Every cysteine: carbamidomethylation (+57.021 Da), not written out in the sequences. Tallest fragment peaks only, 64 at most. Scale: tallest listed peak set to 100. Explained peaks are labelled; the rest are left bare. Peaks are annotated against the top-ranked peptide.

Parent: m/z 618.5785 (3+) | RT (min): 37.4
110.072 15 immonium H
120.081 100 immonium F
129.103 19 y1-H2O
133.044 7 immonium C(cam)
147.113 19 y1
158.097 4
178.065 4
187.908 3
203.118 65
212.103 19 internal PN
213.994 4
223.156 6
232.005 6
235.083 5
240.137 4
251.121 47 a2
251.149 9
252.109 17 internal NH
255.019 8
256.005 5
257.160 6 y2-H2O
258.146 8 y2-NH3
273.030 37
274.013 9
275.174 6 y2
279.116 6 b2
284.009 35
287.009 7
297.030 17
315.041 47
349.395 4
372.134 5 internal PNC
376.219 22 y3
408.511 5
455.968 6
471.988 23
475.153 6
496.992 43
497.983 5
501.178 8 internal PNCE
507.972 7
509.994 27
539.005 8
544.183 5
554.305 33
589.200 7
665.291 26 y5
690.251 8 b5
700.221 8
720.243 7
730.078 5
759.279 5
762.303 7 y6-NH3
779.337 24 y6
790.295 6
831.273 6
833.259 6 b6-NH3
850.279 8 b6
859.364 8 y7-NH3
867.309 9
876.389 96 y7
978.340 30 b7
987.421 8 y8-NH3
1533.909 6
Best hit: FMNHCCQPNCETQK
Certainty: very high, 99%
Precursor error: +1.3 ppm
Explained intensity: 51%
Protein: Histone-lysine N-methyltransferase, H3 lysine-36 specific (NSD1, Q96L73)
Taxon: Homo sapiens
Residues the ladder does not order: F1-M2, N3-C5, C10-E11

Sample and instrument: The sample was obtained from Homo sapiens. Experimental condition: strain: HEK293T; material: cells; method: Q Exactive, data-dependent MS/MS. Proteolytic enzyme: trypsin. The data were collected using HCD fragmentation.